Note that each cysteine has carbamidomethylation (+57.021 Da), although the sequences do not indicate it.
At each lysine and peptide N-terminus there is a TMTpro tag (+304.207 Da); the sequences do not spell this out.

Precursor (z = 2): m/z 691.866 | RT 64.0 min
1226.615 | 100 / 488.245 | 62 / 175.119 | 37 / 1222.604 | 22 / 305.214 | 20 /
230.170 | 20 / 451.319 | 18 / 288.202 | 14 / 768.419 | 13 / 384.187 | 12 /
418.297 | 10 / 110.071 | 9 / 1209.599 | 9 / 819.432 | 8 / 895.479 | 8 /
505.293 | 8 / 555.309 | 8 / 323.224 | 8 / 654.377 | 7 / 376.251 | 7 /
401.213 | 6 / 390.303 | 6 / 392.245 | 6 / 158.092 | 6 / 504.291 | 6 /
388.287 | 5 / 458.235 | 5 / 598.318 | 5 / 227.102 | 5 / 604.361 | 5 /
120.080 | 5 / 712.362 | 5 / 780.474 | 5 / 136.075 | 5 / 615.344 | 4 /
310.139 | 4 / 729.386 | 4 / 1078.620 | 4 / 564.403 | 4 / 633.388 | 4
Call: LQSFDSPER
Confidence in the match: 0.99
PTMs: only the fixed ones
Elemental formula: C54[13C]7H96N14[15N]2O20
Calculated monoisotopic mass: 1381.7162 Da
Bond coverage: 5 of 8
Protein: RNA binding motif protein 6 (Rbm6, S4R1W5)
Organism: Mus musculus
Neutral mass: 1381.717 Da
Residues whose order the peaks leave open: Q2-S3, F4-D5, P7-E8
Annotated peaks: y4 = 488.245, y1 = 175.119, whole tag = 305.214, y3-NH3 = 384.187, b1 = 418.297, b5 = 895.479, y3 = 401.213, a1 = 390.303, y1-NH3 = 158.092, F immonium = 120.080, b3 = 633.388

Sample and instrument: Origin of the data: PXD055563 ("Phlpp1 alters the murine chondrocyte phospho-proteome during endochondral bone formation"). Sampled organism(s): Mus musculus. The digesting enzyme was trypsin. The instrument in this experiment was Orbitrap Fusion Lumos.